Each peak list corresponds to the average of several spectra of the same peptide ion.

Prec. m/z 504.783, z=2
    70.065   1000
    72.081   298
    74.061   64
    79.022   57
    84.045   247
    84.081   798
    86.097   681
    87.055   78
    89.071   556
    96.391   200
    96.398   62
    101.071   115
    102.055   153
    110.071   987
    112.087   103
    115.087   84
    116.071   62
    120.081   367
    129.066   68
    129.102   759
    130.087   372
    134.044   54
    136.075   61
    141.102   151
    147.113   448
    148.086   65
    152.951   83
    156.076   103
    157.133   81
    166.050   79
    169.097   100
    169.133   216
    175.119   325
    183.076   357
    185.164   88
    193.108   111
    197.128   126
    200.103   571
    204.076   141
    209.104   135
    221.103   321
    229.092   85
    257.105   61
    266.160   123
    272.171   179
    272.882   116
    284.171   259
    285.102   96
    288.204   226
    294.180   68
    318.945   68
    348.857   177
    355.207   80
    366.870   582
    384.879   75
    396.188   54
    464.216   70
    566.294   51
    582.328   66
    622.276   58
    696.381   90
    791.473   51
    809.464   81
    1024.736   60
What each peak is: 110.071 = immonium H, 84.081 = immonium K-NH3, 129.102 = y1-H2O+, 86.097 = immonium L/I, 200.103 = b2+, 147.113 = y1+, 130.087 = y1-NH3+, 183.076 = b2-NH3+, 284.171 = y2+, 84.045 = immonium Q-NH3, 266.160 = y2-H2O+, 101.071 = immonium Q, 696.381 = y6+, 809.464 = y7+, 355.207 = y3+, 87.055 = immonium N, 582.328 = y5+
ID: AQINNIAHK
Probability correct: 99%
Competing matches: none
Modified residues: none
Formula: C43H73N15O13
Calculated mass: 1007.5512 Da
Explained intensity: 45%
Bond coverage: 6 of 8
Protein match: UPF0162 protein YchA (ychA, P0AGM5)
Residues: 256-264
Protein's organism: Escherichia coli

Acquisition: The sample was sourced from Escherichia coli. Fragmentation type: HCD.